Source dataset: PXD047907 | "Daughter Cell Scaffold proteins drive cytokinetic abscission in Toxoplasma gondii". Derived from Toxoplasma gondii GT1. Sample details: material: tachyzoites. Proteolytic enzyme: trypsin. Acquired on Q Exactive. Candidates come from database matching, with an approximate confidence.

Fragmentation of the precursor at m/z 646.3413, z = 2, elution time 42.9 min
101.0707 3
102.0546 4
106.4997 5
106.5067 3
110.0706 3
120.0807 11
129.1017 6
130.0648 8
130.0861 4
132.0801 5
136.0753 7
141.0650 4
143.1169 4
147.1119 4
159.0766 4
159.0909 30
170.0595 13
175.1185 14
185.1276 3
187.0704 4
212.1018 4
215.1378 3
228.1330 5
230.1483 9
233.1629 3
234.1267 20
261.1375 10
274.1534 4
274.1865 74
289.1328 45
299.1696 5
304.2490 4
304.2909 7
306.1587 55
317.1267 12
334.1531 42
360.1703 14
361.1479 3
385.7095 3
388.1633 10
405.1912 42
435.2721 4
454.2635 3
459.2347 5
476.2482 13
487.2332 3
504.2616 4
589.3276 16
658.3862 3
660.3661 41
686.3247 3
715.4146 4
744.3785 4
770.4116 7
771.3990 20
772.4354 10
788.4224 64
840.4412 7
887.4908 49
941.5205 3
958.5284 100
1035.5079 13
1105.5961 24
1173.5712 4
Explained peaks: y1 +R (175.1185) | y2 +V (274.1865) | y4 +SD (476.2482) | y5 +L (589.3276) | y6 +A (660.3661) | y7 +Q (788.4224) | y8 +V (887.4908) | y9 +A (958.5284) | y10 +F (1105.5961) | b2 +WF (334.1531) | b3 +A (405.1912) | b4 +V (504.2616) | y7-H2O (770.4116) | y7-NH3 (771.3990) | y7-H2O^2 (385.7095) | b6-NH3 (686.3247) | a2 (306.1587) | internal AL (185.1276) | internal VQ (228.1330) | internal AVQ (299.1696) | immonium Q (101.0707) | immonium F (120.0807) | immonium W (159.0909)
Putative peptide: WFAVQALSDVR, probability 0.99
PTMs: none
Molecular formula: C60H90N16O16
Calculated monoisotopic mass: 1290.6721 Da
Precursor mass error: -3.1 ppm
Bond coverage: 9 of 10
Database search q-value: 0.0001
Protein match: Putative aminopeptidase N (TGRH88_044150, A0A7J6K0L4)